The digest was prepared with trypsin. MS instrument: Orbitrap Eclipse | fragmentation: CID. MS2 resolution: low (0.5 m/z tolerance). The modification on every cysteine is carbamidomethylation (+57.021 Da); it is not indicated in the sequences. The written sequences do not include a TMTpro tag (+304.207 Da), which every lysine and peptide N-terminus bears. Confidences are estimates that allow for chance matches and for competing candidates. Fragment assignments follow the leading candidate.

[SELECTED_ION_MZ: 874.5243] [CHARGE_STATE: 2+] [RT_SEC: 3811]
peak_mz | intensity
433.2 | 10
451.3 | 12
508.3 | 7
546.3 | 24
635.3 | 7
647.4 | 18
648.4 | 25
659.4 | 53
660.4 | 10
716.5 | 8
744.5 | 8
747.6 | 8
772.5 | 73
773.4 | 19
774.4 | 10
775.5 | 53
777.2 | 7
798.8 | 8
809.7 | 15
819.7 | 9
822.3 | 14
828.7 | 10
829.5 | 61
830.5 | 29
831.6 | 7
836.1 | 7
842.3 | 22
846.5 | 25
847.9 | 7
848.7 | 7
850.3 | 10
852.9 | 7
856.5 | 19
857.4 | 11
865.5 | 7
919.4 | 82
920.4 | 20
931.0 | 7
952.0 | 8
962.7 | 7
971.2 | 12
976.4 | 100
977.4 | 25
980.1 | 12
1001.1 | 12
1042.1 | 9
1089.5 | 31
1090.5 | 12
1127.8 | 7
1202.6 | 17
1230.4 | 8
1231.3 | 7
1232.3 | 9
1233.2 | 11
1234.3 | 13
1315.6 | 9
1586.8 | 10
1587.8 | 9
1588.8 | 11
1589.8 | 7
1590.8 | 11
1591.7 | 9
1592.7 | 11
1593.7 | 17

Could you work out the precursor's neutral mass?
Neutral mass: 1747.034 Da; formula: (m/z − 1.00728) × 2.

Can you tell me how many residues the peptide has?
It has 12 residues.

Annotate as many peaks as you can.
m/z 451.3: y(1)
m/z 508.3: y(2)
m/z 822.3: y(5)
m/z 919.4: y(6)
m/z 976.4: y(7)
m/z 1089.5: y(8)
m/z 1202.6: y(9)
m/z 1315.6: y(10)
m/z 433.2: b(2)
m/z 546.3: b(3)
m/z 659.4: b(4)
m/z 772.5: b(5)
m/z 829.5: b(6)
m/z 744.5: a(5)
m/z 865.5: precursor-H2O 2+
m/z 660.4: b(4) iso1
m/z 773.4: b(5) iso1
m/z 830.5: b(6) iso1
m/z 920.4: y(6) iso1
m/z 977.4: y(7) iso1
m/z 1090.5: y(8) iso1

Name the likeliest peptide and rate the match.
GALLLGPPGCGK
Reliability: 0.99